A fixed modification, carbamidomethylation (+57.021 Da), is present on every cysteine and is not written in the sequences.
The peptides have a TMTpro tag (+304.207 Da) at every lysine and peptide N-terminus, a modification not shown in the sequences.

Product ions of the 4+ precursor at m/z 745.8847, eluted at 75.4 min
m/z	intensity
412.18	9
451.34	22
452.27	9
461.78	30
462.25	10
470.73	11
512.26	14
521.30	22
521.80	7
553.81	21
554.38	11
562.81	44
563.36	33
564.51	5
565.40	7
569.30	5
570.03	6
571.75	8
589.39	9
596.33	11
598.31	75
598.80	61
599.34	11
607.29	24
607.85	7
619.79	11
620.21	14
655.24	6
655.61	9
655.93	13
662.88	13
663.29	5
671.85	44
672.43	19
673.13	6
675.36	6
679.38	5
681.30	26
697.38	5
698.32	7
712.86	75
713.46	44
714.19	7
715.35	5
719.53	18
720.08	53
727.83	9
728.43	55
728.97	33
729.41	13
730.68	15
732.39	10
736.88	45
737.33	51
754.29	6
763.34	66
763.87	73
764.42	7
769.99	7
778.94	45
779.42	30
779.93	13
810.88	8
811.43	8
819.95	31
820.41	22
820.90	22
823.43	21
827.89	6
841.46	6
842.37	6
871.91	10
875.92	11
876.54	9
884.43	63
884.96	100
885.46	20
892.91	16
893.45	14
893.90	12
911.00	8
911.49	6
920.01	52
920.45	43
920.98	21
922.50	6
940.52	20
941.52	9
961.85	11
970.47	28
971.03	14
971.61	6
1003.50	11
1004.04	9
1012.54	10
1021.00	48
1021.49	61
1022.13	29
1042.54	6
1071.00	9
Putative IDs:
1. GYATGSVTTAELTDATPAVLASHATDR [high, 99%]
Mods: only the fixed ones | Elemental formula: C121[13C]7H207N33[15N]2O46 | Monoisotopic mass: 2979.5110 Da | Share of listed intensity explained: 25% | Bonds covered: 14 of 26 | Protein: Alkaline phosphatase (KY5_4199c, A0A291QCJ4) | Position in protein: 148-174 | Order not fixed by the main ion series: G1-A3, G5-S6, P17-H23, A24-R27
Peak assignments: y4 at 462.25 | y11++ at 569.30 | y13++ at 655.61 | y14++ at 712.86 | y15++ at 763.87 | y16++ at 819.95 | y17++ at 884.43 | y18++ at 920.01 | y19++ at 970.47 | y20++ at 1021.49 | b3 at 596.33 | b4 at 697.38 | b6 at 841.46 | b7 at 940.52 | b13++ at 778.94 | b15++ at 871.91 | b4-H2O at 679.38 | b6-H2O at 823.43 | b7 13C at 941.52

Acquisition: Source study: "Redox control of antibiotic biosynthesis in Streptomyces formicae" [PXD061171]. The origin of the sample is Streptomyces formicae. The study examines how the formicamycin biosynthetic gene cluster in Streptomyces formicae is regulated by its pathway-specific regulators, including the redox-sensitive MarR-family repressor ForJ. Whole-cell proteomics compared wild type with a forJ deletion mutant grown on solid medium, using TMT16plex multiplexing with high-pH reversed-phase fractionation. For digestion, trypsin was used. Instrument used: Orbitrap Eclipse. Fragmentation used: CID. MS2 resolution: low (0.5 m/z tolerance).